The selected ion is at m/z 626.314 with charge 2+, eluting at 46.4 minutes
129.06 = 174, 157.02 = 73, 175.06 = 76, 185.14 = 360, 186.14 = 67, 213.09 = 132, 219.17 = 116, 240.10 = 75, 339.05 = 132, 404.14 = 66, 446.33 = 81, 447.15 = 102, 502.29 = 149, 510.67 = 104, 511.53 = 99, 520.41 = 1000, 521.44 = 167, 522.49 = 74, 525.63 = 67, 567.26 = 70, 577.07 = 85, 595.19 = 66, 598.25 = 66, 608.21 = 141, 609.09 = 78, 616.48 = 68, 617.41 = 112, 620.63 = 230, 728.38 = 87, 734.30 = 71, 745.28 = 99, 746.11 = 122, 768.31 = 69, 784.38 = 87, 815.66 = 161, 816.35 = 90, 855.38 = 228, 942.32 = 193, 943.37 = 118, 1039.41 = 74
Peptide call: VLPSSSNYQEK, probability 99%
Modifications: none | Chemical formula: C54H86N14O20 | Theoretical neutral mass: 1250.6143 Da | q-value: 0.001 | From protein: MORC family CW-type zinc finger protein 1 (Morc1, Q9WVL5) | Residues: 493-503 | Order not fixed by the main ion series: S6-N7, Q9-K11
Explained peaks:
129.06  y(1)-H2O
185.14  a(2)
213.09  b(2)
404.14  y(3)
520.41  y(9)^2
567.26  y(4)
577.07  y(10)^2
617.41  precursor-H2O^2
768.31  y(6)
855.38  y(7)
942.32  y(8)
943.37  y(8) iso1
1039.41  y(9)

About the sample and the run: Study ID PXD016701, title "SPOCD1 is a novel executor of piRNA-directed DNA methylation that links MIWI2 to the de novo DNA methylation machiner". Origin (species): Mus musculus. The peptides result from digestion with trypsin. Note that the data were acquired on Orbitrap Fusion Lumos with HCD fragmentation. Fragment masses are of low resolution, good to about 0.5 m/z.